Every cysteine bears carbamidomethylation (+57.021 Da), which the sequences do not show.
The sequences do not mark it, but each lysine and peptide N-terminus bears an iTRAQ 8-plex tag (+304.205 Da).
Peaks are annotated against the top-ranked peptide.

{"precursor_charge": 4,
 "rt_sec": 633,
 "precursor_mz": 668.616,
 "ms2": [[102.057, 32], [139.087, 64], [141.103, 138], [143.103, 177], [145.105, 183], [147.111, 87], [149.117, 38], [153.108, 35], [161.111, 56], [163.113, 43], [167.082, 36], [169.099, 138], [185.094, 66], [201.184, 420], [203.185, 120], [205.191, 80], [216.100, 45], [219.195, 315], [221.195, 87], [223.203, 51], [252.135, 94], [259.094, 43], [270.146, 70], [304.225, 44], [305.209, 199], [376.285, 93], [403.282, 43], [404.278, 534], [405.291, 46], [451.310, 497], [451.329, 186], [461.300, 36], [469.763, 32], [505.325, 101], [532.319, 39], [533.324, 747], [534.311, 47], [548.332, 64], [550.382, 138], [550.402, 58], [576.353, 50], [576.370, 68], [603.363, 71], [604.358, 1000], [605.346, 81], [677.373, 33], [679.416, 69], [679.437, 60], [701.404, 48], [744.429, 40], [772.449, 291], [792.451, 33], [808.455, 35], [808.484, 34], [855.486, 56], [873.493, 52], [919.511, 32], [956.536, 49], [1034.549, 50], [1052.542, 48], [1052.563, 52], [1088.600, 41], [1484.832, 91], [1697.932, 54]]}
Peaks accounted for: intact tag = 305.21, a1 = 376.29, b1 = 404.28, y1 = 451.31, a2 = 505.33, b2 = 533.32, KD internal = 548.33, y2 = 550.38, a3 = 576.37, b3 = 604.36, KDE internal = 677.37, y3 = 679.44, b4 = 701.40, b5 = 772.45, y8(2+) = 792.45, y4 = 808.48, b6-18 = 855.49, b6 = 873.49, y5-18 = 919.51, b7-18 = 956.54, y6-18 = 1034.55, y6 = 1052.54, b14-18(2+) = 1052.56, b8 = 1088.60, y7 = 1484.83, y9 = 1697.93
Proposed sequence: VEAPATTNVKDEEEVK (confident)
PTMs: only the fixed ones
Monoisotopic mass: 2670.4844 Da
Matched intensity: 58%
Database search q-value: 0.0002
Protein match: Protein TIC 40, chloroplastic (Ahy_A01g004188, A0A445EVK2)
Residues: 105-120
Species: Arachis hypogaea
Observed mass: 2670.435 Da

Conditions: Organism(s): Arachis hypogaea. Recorded for this sample: run type: fraction series; material: shell; extract: high-pH reversed-phase peptide fraction; itraq channels: mixed treatment conditions. The protein sample was treated with trypsin for digestion. Source instrument: TripleTOF 5600.